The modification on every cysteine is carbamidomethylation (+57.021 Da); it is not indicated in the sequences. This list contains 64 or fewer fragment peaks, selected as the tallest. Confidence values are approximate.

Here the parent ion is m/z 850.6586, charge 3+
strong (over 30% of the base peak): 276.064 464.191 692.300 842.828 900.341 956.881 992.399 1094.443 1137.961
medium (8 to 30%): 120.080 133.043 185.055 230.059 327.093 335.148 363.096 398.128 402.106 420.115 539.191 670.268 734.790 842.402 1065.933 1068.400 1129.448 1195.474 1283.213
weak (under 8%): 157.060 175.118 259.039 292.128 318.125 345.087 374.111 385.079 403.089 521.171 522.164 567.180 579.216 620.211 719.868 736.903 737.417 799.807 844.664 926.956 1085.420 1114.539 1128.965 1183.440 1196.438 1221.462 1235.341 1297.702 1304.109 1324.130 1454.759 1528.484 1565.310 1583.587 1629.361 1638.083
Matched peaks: {"F immonium": 120.080, "a1+": 133.043, "y1+": 175.118, "b2+": 276.064, "internal SGF": 292.128, "y2-NH3+": 318.125, "y2+": 335.148, "b3-H2O+": 345.087, "b3+": 363.096, "b4-H2O+": 402.106, "b4+": 420.115, "y3+": 464.191, "a5+": 539.191, "b5+": 567.180, "y4+": 579.216, "b6-H2O+": 620.211, "y10++": 670.268, "y5+": 692.300, "y11++": 734.790, "y13++": 842.828, "precursor-H2O+++": 844.664, "y14++": 900.341, "y15++": 956.881, "y16++": 992.399, "y17++": 1065.933, "y8+": 1068.400, "y18++": 1094.443, "y19-H2O++": 1128.965, "y19-NH3++": 1129.448, "y19++": 1137.961, "y9+": 1183.440, "y20++": 1195.474}
Suggested sequence: CDSGFALDSEERN[Deamidated]CTDIDECR - high
Modifications: deamidation on N13
Formula: C98H152N30O44S3
Calculated monoisotopic mass: 2548.9741 Da
Mass error: -7.9 ppm
Bond coverage: 17 of 20
Species: Homo sapiens
Measured neutral mass: 2548.954 Da
Stretches of unproven order: S9-E10, C14-D16

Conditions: Digestion protease: trypsin. Acquisition instrument: LTQ Orbitrap Velos.